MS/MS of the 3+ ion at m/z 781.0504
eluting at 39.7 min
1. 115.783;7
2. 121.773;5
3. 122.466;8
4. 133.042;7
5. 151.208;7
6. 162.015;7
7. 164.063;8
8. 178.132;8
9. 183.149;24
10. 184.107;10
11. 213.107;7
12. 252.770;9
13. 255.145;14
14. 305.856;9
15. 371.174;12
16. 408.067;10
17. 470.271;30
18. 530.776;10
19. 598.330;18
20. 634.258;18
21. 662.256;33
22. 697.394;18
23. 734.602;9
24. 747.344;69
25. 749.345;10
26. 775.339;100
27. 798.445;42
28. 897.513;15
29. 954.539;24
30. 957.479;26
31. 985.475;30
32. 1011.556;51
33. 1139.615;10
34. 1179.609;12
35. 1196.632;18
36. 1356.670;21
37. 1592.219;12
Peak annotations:
470.271  y4
598.330  y5 +Q
697.394  y6 +V
798.445  y7 +T
897.513  y8 +V
954.539  y9 +G
1011.556  y10 +G
1139.615  y11 +Q
1196.632  y12 +G
1356.670  y13 +C(cam)
662.256  b5
775.339  b6 +I
985.475  b8 +PI
255.145  y2-NH3
1179.609  y12-NH3
634.258  a5
747.344  a6
957.479  a8
371.174  internal PIC(cam)
133.042  imm(C(cam))
Assignment: REEC(cam)SIPIC(cam)GQGGVTVQPTPR 99%
PTMs: carbamidomethylation on C4 and carbamidomethylation on C9
Elemental formula: C96H161N31O33S2
Backbone bonds with an ion: 12 of 20
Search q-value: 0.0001
Source protein: Prothrombin (F2, A0ABI7XSQ2)
Location: 179-199
Protein's organism: Felis catus
Precursor neutral mass: 2340.129 Da
Order taken from the database: R1-S5, P7-I8, P18-R21

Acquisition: Organism(s): Felis catus. Sample details: material: kidney medulla. Peptides were generated by digestion with trypsin. For these measurements the instrument was Orbitrap Fusion Lumos.